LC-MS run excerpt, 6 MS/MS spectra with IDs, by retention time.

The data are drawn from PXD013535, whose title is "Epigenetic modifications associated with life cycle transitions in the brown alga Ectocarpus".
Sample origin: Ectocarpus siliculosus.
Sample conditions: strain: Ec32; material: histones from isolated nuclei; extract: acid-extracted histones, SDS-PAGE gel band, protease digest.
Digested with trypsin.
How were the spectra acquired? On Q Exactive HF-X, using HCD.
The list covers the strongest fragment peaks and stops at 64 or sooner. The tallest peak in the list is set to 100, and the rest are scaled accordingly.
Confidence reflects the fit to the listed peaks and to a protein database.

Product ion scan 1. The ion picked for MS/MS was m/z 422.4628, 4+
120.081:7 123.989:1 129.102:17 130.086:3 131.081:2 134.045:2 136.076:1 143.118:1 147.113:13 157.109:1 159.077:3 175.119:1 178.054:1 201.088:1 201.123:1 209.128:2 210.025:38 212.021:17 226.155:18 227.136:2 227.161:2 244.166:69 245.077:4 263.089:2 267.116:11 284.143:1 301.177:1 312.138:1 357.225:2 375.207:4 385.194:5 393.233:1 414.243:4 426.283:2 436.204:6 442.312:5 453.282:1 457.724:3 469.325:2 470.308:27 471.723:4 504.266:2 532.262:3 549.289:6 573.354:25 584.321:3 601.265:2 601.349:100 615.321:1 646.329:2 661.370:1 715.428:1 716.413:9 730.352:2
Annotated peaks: 147.113 is y1, 646.329 is y5, 157.109 is b2++, 436.204 is b7++, 471.723 is b8++, 129.102 is y1-H2O, 130.086 is y1-NH3, 120.081 is imm(F)
First choice: RREDAENAVSQFHK (confidence 0.90)

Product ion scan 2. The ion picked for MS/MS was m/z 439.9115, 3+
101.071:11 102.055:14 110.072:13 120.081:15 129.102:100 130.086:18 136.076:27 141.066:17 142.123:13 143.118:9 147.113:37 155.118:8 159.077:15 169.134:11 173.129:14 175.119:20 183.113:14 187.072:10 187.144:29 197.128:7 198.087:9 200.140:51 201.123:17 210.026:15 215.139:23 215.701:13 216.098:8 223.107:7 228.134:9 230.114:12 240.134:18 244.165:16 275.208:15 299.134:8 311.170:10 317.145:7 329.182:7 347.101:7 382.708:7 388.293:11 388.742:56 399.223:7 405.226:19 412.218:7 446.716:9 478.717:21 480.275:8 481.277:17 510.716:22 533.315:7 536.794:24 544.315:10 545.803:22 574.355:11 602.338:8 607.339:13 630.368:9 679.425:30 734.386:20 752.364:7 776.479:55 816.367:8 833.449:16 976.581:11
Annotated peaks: 147.113 is y1, 275.208 is y2, 388.293 is y3, 574.355 is y5, 734.386 is y6, 833.449 is y7, 481.277 is y8++, 545.803 is y9++, 602.338 is y10++, 228.134 is b2, 129.102 is y1-H2O, 130.086 is y1-NH3, 536.794 is y9-H2O++, 200.140 is a2, 329.182 is a3, 347.101 is internal C(cam)AD, 102.055 is imm(E)
First choice: NLEKVC(cam)ADLKK (confidence 0.99)

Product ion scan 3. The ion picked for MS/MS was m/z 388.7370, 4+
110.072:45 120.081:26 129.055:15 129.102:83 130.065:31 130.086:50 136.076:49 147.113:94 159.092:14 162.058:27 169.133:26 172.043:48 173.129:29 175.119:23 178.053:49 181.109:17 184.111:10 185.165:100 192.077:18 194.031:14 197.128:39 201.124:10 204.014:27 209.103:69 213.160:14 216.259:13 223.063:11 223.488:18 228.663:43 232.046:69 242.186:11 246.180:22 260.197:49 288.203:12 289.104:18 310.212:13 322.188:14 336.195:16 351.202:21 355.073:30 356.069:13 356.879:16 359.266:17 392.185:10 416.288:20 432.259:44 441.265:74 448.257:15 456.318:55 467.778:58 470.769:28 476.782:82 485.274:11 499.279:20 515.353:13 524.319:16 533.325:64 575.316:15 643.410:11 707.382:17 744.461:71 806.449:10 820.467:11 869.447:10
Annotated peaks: 147.113 is y1, 260.197 is y2, 359.266 is y3, 456.318 is y4, 228.663 is y4++, 499.279 is b8++, 129.102 is y1-H2O, 130.086 is y1-NH3, 242.186 is y2-H2O, 159.092 is imm(W)
First choice: KPAKKEEWVPVLK (confidence 0.90)
Probably mixed in: VIAHTQVGLVK [z=3] - 213.160 is b2, 246.180 is y2, 416.288 is y4, 515.353 is y5, 643.410 is y6, 744.461 is y7, 806.449 is b8

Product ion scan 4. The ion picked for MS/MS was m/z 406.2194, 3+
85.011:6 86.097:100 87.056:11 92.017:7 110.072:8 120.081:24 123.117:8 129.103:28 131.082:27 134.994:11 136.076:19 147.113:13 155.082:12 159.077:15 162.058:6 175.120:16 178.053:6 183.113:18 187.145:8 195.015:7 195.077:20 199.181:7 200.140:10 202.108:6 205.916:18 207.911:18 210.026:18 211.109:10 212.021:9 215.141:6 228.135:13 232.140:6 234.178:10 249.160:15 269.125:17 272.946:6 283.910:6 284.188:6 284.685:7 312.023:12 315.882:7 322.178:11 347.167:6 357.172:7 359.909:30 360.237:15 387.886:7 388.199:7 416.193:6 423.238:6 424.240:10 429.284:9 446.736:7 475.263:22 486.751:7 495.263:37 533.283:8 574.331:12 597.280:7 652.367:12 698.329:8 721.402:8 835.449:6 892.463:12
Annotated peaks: 147.113 is y1, 360.237 is y3, 475.263 is y4, 574.331 is y5, 721.402 is y6, 835.449 is y7, 892.463 is y8, 446.736 is y8++, 495.263 is y9++, 228.135 is b2, 129.103 is y1-H2O, 486.751 is y9-NH3++, 211.109 is b2-NH3, 200.140 is a2, 269.125 is internal NPG, 416.193 is internal PGNF, 86.097 is imm(L/I), 87.056 is imm(N), 120.081 is imm(F)
First choice: INPGNFVDGRK (confidence 0.99)

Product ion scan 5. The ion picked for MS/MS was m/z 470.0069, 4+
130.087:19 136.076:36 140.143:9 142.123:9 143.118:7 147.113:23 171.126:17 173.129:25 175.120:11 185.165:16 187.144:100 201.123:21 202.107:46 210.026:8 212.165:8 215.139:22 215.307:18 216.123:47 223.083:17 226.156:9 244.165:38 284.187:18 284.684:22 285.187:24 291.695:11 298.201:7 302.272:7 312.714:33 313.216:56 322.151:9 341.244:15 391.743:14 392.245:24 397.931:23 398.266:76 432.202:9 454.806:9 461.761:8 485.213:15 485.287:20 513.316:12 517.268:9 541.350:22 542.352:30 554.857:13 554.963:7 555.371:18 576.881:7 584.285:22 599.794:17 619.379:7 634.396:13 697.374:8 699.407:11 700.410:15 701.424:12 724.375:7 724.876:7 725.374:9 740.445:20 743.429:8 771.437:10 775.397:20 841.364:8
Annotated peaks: 147.113 is y1, 724.876 is y12++, 775.397 is y13++, 517.268 is y13+++, 554.963 is y14+++, 215.139 is b2, 130.087 is y1-NH3, 187.144 is a2, 725.374 is y12++ isotope
First choice: TILTDNKELM(ox)DKLAQK (confidence 0.90)

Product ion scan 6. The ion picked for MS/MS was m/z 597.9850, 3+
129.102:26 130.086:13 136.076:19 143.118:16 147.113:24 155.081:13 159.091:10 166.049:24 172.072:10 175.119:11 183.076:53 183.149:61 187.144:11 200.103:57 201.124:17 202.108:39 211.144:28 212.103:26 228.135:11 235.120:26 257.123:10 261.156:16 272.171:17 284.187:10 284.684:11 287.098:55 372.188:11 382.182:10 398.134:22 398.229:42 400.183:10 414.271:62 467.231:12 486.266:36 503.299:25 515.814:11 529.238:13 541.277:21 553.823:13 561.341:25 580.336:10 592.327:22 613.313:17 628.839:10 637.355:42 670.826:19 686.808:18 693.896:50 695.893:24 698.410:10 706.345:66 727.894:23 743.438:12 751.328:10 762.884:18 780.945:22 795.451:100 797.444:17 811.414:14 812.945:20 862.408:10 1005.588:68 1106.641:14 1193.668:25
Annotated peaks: 147.113 is y1, 414.271 is y4, 561.341 is y5, 795.451 is y7, 398.229 is y7++, 1005.588 is y9, 503.299 is y9++, 1106.641 is y10, 553.823 is y10++, 1193.668 is y11, 200.103 is b2, 257.123 is b3, 129.102 is y1-H2O, 130.086 is y1-NH3, 183.076 is b2-NH3, 287.098 is internal GND, 400.183 is internal GNDL, 592.327 is internal PLPHF
First choice: AQGNDLSTPLPHFPGLK (confidence 0.99)